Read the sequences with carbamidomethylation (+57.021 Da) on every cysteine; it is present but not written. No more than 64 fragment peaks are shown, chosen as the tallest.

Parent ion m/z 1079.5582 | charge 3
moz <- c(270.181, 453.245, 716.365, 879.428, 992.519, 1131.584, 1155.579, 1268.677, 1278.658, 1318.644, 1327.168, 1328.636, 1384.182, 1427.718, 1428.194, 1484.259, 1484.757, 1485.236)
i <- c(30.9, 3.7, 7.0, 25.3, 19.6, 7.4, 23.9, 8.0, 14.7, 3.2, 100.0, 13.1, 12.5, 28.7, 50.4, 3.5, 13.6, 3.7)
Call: GLVISNPPYGERLGDEASLLYLYQNLGER
Confidence: 0.90
Mods: none
Formula: C145H226N38O46
Calculated monoisotopic mass: 3235.6513 Da
Precursor mass error: +0.4 ppm
Share of listed intensity explained: 75%
Cleavages seen: 10 of 28
Source protein: Ribosomal RNA large subunit methyltransferase K/L (rlmL, Q88L39)
Protein positions: 311-339
Species: Pseudomonas putida
Order taken from the database: G1-V3, P8-L19, Q24-R29
Assigned peaks: 716.37 = y6, 879.43 = y7, 992.52 = y8, 1155.58 = y9, 1268.68 = y10, 1278.66 = y22^2, 1327.17 = y23^2, 1384.18 = y24^2, 1427.72 = y25^2, 1484.26 = y26^2, 270.18 = b3, 1318.64 = y23-NH3^2

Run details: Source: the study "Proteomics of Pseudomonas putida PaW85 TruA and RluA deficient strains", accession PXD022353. Sample from Pseudomonas putida KT2440. The study asks how loss of the tRNA pseudouridine synthases TruA or RluA changes the proteome of Pseudomonas putida, in relation to an elevated mutation frequency. Wild-type, truA deletion and rluA deletion strains were grown in three independent cultures each to mid-log phase and compared by label-free whole-cell proteomics. Sample conditions: strain: PaW85 (KT2440 isogenic); material: whole cells; genotype: truA deletion; medium: M9 glucose + casamino acids; time: mid-log phase. The protein sample was treated with trypsin for digestion. Measured on LTQ Orbitrap XL.